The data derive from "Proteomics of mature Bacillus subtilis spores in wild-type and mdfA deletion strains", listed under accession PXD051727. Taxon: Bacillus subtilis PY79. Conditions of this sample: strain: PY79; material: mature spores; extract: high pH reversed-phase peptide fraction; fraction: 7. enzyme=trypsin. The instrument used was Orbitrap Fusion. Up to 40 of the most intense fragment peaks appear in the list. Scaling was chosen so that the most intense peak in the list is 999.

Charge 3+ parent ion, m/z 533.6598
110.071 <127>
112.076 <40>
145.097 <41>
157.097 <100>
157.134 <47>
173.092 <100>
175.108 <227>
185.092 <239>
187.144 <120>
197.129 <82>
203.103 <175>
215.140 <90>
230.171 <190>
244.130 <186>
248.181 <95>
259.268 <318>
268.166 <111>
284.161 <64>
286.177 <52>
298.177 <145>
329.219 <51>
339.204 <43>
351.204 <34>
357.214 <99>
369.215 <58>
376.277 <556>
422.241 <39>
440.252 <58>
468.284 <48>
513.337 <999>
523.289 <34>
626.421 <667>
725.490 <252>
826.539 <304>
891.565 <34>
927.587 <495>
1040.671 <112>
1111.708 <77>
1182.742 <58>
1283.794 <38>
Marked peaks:
513.337  y2
626.421  y3
376.277  y1
927.587  y6
826.539  y5
725.490  y4
185.092  b2-18
175.108  a2
230.171  tag ion
244.130  internal TAA
203.103  b2
298.177  b3-18
110.071  imm(H)
187.144  internal TL-28
1040.671  y7
268.166  internal LTA-18
173.092  internal TA
357.214  internal LTAA
215.140  internal TL
197.129  internal TL-18
1111.708  y8
1182.742  y9
286.177  internal LTA
145.097  internal TA-28
1283.794  y10
Top hit: TTLTAAITTVLHK[TMT6plex] - almost certain, 99%
PTMs: a TMT 6/10/11-plex tag on K13
Explained intensity: 84%
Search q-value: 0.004
Protein's organism: Bacillus subtilis
Observed mass: 1597.958 Da
Order not fixed by the main ion series: none